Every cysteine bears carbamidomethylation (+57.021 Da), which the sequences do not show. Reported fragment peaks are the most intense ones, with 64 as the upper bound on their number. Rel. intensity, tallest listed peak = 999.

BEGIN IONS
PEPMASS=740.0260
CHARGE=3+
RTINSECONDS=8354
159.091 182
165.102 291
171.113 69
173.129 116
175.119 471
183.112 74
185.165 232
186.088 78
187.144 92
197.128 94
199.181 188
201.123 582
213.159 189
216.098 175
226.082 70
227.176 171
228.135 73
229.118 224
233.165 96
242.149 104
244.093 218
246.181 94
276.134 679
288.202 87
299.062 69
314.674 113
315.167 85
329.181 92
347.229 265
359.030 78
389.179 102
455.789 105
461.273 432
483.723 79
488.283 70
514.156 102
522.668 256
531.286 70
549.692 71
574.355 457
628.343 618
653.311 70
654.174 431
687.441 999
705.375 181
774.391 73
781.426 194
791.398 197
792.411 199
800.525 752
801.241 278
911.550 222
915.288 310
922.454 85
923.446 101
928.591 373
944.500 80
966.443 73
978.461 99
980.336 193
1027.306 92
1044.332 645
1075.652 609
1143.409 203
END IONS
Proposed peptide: M(ox)EM(ox)DDFNEVFQILLNTVK (99%)
Molecular formula: C97H152N22O33S2
Theoretical neutral mass: 2217.0334 Da
Matched intensity: 66%
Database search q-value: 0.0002
Organism: Homo sapiens
Fragment matches: 246.181 y2, 347.229 y3, 461.273 y4, 574.355 y5, 687.441 y6, 800.525 y7, 928.591 y8, 1075.652 y9, 654.174 b5, 801.241 b6, 915.288 b7, 1044.332 b8, 1143.409 b9, 911.550 y8-NH3, 455.789 y8-H2O^2, 980.336 b8-CH4SO, 1027.306 b8-NH3, 173.129 int(TV-CO), 183.112 int(TV-H2O), 199.181 int(IL-CO), 201.123 int(TV), 216.098 int(NT), 226.082 int(NE-H2O), 227.176 int(IL), 228.135 int(LN), 229.118 int(EV), 242.149 int(QI), 244.093 int(NE), 276.134 int(FQ), 315.167 int(NTV), 329.181 int(LNT)

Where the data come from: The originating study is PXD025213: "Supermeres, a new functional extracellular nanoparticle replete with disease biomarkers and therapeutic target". The sample under study is from Homo sapiens. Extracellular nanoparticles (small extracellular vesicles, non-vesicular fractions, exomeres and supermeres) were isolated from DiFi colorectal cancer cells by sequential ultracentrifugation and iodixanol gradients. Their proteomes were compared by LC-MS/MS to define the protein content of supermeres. The protein sample was treated with trypsin for digestion. Tandem mass spectra were obtained on Q Exactive Plus by means of HCD fragmentation.